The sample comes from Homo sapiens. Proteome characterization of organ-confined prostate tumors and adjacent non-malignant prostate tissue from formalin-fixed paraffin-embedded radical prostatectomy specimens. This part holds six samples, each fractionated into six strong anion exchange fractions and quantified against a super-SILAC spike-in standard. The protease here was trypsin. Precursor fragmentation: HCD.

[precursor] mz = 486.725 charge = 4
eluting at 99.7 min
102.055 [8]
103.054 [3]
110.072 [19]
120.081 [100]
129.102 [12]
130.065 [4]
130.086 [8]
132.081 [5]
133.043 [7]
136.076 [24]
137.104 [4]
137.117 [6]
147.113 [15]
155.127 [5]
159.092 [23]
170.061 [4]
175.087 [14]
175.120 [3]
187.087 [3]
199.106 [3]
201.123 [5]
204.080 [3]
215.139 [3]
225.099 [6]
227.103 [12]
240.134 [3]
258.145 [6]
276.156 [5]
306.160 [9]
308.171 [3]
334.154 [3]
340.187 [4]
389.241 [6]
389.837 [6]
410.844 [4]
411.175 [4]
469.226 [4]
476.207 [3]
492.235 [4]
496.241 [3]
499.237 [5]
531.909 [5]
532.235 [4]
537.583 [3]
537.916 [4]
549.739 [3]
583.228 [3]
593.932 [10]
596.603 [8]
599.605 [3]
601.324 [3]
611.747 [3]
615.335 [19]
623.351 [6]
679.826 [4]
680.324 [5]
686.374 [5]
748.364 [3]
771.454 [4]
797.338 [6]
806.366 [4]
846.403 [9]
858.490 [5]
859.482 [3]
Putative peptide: FWN(+0.98)HEFVHC(+57.02)APEIEK
Confidence in the match: 98%
Modifications: deamidation on N3 and carbamidomethylation on C9 | Elemental formula: C90H122N22O25S | Intensity explained: 64% | Bond coverage: 12 of 14 | Residues the ladder does not order: E5-V7
Interpreted peaks: Imm-E (102.055) | Imm-H (110.072) | Imm-F (120.081) | y1-H2O (129.102) | y1-NH3 (130.086) | Imm-C(cam) (133.043) | y1 (147.113) | Imm-W (159.092) | int(PE-CO) (199.106) | int(PE) (227.103) | y2-H2O (258.145) | y2 (276.156) | a2 (306.160) | y5++ (308.171) | b2 (334.154) | int(PEI) (340.187) | y3 (389.241) | int(PEIE) (469.226) | b11+++ (476.207) | y8++ (492.235) | y12+++ (499.237) | y13+++ (537.583) | y13+++ 13C (537.916) | b8++ (549.739) | y14+++ (599.605) | y5 (615.335) | y11++ (679.826) | y11++ 13C (680.324) | y6 (686.374) | y12++ (748.364) | y7 (846.403)